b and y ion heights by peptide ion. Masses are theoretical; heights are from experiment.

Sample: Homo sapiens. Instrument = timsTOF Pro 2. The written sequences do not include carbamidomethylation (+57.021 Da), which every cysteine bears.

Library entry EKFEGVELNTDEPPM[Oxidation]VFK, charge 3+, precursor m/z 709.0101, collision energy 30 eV
523.761: I = 9198 [b9++]
574.285: I = 9599 [b10++]
690.346: I = 6933 [b6+]
696.320: I = 8134 [b12++]
734.391: I = 9999 [y6+]
819.388: I = 6933 [b7+]
932.472: I = 9599 [b8+]
978.460: I = 1333 [y8+]
989.959: I = 7465 [b17++]
1046.515: I = 4665 [b9+]
1079.508: I = 5068 [y9+]
1147.563: I = 3332 [b10+]
1193.551: I = 5600 [y10+]

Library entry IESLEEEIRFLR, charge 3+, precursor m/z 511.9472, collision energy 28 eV
243.134: I = 591 [b2+]
288.203: I = 838 [y2+]
330.166: I = 569 [b3+]
352.732: I = 515 [y5++]
417.253: I = 741 [y6++]
435.271: I = 419 [y3+]
481.775: I = 698 [y7++]
546.296: I = 848 [y8++]
591.373: I = 107 [y4+]
602.838: I = 1439 [y9++]
646.354: I = 9999 [y10++]
701.335: I = 118 [b6+]
704.457: I = 526 [y5+]
710.875: I = 6767 [y11++]
830.378: I = 419 [b7+]
833.499: I = 515 [y6+]
962.542: I = 322 [y7+]
1091.584: I = 591 [y8+]
1246.631: I = 537 [b10+]

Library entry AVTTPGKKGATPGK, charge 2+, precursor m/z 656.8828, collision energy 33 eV
204.134: I = 7568 [y2+]
301.187: I = 9189 [y3+]
373.208: I = 7973 [b4+]
530.293: I = 9999 [y6+]
658.388: I = 8110 [y7+]
843.505: I = 9862 [y9+]
911.531: I = 3784 [b10+]
940.557: I = 9052 [y10+]
1012.579: I = 7026 [b11+]
1142.653: I = 3108 [y12+]
1166.653: I = 1351 [b13+]

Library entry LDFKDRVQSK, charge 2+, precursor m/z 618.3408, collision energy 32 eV
229.118: I = 7597 [b2+]
461.272: I = 3466 [y4+]
504.282: I = 9999 [b4+]
617.373: I = 7065 [y5+]
619.309: I = 4865 [b5+]
732.400: I = 4799 [y6+]
775.410: I = 4267 [b6+]
860.495: I = 2932 [y7+]
874.478: I = 666 [b7+]
1002.537: I = 2932 [b8+]
1007.563: I = 3999 [y8+]

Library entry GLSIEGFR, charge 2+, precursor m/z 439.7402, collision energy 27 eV
258.145: I = 1565 [b3+]
322.187: I = 1135 [y2+]
379.209: I = 2025 [y3+]
508.251: I = 4663 [y4+]
621.336: I = 3896 [y5+]
708.367: I = 9999 [y6+]

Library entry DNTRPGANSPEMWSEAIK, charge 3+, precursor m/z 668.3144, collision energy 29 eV
230.077: I = 1438 [b2+]
260.197: I = 2210 [y2+]
331.125: I = 402 [b3+]
367.198: I = 1020 [y6++]
413.694: I = 2148 [b8++]
432.718: I = 2597 [y7++]
457.210: I = 4838 [b9++]
460.277: I = 1252 [y4+]
487.226: I = 2983 [b4+]
497.239: I = 2566 [y8++]
505.736: I = 1252 [b10++]
545.766: I = 9999 [y9++]
547.309: I = 5053 [y5+]
570.257: I = 4714 [b11++]
584.279: I = 448 [b5+]
589.282: I = 3554 [y10++]
635.778: I = 726 [b12++]
641.300: I = 1267 [b6+]
646.303: I = 1654 [y11++]
710.332: I = 834 [y13++]
712.337: I = 2673 [b7+]
728.817: I = 1608 [b13++]
733.388: I = 6972 [y6+]
758.859: I = 2457 [y14++]
772.333: I = 958 [b14++]
826.380: I = 2690 [b8+]
836.855: I = 989 [b15++]
836.909: I = 1406 [y15++]
864.428: I = 3957 [y7+]
872.373: I = 1592 [b16++]
887.433: I = 1947 [y16++]
913.412: I = 4992 [b9+]
928.915: I = 1190 [b17++]
944.455: I = 881 [y17++]
993.471: I = 1669 [y8+]
1090.524: I = 2719 [y9+]
1139.508: I = 711 [b11+]
1177.556: I = 881 [y10+]
1270.548: I = 155 [b12+]
1291.599: I = 572 [y11+]
1516.710: I = 989 [y14+]

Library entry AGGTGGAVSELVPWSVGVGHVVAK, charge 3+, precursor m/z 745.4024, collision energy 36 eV
344.156: I = 8305 [b5+]
416.287: I = 1692 [y4+]
472.215: I = 5156 [b7+]
476.782: I = 4921 [y10++]
553.346: I = 3076 [y5+]
569.822: I = 4692 [y11++]
571.283: I = 3923 [b8+]
610.367: I = 1846 [y6+]
618.348: I = 9999 [y12++]
658.315: I = 3000 [b9+]
667.883: I = 6767 [y13++]
709.436: I = 3154 [y7+]
766.457: I = 4768 [y8+]
787.358: I = 7997 [b10+]
788.946: I = 4768 [y15++]
832.462: I = 5229 [y16++]
865.525: I = 3999 [y9+]
881.996: I = 3076 [y17++]
900.442: I = 4231 [b11+]
917.515: I = 5078 [y18++]
946.025: I = 4460 [y19++]
952.557: I = 4846 [y10+]
959.495: I = 3691 [b21++]
974.536: I = 5156 [y20++]
999.511: I = 7690 [b12+]
1096.563: I = 923 [b13+]
1138.637: I = 2461 [y11+]
1235.690: I = 1615 [y12+]
1334.758: I = 846 [y13+]